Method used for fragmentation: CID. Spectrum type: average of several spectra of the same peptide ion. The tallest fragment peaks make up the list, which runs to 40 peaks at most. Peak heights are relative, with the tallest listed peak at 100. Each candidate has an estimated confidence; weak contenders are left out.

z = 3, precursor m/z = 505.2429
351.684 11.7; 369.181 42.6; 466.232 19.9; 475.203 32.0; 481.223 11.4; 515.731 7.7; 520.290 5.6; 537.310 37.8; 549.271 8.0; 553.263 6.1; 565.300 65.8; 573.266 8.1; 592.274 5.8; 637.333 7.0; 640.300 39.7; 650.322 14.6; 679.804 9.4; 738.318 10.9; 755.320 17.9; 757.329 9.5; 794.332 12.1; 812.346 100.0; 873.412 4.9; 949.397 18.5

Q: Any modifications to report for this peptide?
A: No, none to report.

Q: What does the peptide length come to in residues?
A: A total of 14 residues.

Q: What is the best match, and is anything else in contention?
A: RPDPVHGDSSYAGR
Assignment confidence: high
Could also be: nothing close

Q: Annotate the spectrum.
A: 812.346 y(8); 565.300 b(5); 369.181 b(3); 640.300 y(6); 537.310 a(5); 475.203 y(9)^2; 466.232 b(4); 949.397 y(9); 755.320 y(7); 794.332 y(8)-18; 351.684 b(6)^2; 481.223 b(9)^2; 573.266 y(11)^2; 515.731 b(10)-18^2; 553.263 y(5)

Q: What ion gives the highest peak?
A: The peak at m/z 812.346 is y(8): the last 8 residues (GDSSYAGR), charge 1+.

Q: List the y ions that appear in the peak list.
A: y5, y6, y7, y8, y9 and y11.

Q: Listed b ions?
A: b3, b4, b5, b6 and b9.